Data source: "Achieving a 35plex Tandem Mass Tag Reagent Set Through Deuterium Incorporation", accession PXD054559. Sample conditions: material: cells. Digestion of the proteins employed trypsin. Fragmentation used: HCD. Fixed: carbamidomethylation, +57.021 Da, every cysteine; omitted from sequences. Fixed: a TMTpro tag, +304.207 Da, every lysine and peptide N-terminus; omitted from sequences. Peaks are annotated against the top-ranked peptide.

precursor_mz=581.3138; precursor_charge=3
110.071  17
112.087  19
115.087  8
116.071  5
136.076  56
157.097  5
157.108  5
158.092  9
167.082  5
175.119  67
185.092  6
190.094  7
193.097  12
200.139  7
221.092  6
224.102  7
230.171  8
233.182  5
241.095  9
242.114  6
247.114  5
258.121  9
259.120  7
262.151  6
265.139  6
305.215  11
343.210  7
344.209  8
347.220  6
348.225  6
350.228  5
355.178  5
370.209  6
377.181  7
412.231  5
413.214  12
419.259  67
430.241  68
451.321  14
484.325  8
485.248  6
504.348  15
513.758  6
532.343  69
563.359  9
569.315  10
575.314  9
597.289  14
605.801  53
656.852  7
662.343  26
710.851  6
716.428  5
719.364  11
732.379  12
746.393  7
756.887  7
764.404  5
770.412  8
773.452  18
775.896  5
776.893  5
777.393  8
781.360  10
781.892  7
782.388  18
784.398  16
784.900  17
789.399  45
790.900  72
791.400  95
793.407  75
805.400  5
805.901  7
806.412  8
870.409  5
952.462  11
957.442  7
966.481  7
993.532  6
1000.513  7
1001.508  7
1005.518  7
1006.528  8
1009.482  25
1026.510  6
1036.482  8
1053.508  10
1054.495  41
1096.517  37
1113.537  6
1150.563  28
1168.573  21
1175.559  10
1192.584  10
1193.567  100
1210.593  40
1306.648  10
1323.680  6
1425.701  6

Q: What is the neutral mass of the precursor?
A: That works out to 1740.920 Da: (m/z − 1.00728) × 3.

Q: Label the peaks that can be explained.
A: 112.087 immonium R-17 | 136.076 immonium Y | 157.097 int(PS-28) | 157.108 y1-18 | 158.092 y1-17 | 167.082 int(PS-18) | 175.119 y1 | 185.092 int(PS) | 193.097 int(GY-28) | 221.092 int(GY) | 224.102 int(PSG-18) | 242.114 int(PSG) | 262.151 y2 | 305.215 cleaved tag | 412.231 y4-18 | 413.214 y4-17 | 419.259 b1 | 430.241 y4 | 485.248 y8^2 | 504.348 a2 | 513.758 y9^2 | 532.343 b2 | 569.315 y5-17 | 575.314 precursor-18^3 | 597.289 y11-17^2 | 605.801 y11^2 | 656.852 b9^2 | 662.343 y12^2 | 716.428 b4 | 732.379 y6-17 | 773.452 b5 | 775.896 b12-17^2 | 789.399 y7-17 | 952.462 y8-17 | 993.532 b7 | 1009.482 y9-17 | 1026.510 y9 | 1096.517 y10-17 | 1113.537 y10 | 1192.584 y11-18 | 1193.567 y11-17 | 1210.593 y11 | 1306.648 y12-17 | 1323.680 y12

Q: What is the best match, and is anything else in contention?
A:
- NLPSGYGYRPASR	99%

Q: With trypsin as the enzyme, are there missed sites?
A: Missed cleavages: none.

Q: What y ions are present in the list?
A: y1, y2, y4, y8, y9, y10, y11 and y12.

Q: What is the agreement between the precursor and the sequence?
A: Theoretical m/z = 581.3150, thus error = -2.1 ppm.